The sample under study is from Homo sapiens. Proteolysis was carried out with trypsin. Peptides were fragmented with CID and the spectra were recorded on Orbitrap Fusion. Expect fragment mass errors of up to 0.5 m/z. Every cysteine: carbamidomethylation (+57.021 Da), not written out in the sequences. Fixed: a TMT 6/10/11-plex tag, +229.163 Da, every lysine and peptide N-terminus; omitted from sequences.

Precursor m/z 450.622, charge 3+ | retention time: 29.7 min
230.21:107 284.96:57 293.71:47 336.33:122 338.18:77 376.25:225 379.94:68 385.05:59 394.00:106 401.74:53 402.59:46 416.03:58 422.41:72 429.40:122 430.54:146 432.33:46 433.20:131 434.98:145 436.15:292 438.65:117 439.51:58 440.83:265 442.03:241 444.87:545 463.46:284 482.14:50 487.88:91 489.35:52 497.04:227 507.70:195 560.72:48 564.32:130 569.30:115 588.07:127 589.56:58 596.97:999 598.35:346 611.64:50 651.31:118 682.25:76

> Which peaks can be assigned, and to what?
{"293.71": "b3 2+", "376.25": "y1", "394.00": "b5 2+", "463.46": "y2", "487.88": "b7 2+", "564.32": "y3", "569.30": "b3-NH3", "651.31": "y4"}

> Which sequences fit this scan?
{"RLSLSTSK": "99%"}

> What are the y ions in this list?
y1, y2, y3 and y4.

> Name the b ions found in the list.
b3, b5 and b7.

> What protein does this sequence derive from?
Delta-1-pyrroline-5-carboxylate synthase (ALDH18A1, P54886), residues 425 to 432.

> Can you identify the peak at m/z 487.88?
At m/z 487.88 the ion is b7 2+, which denotes the first 7 residues (RLSLSTS), charge 2+.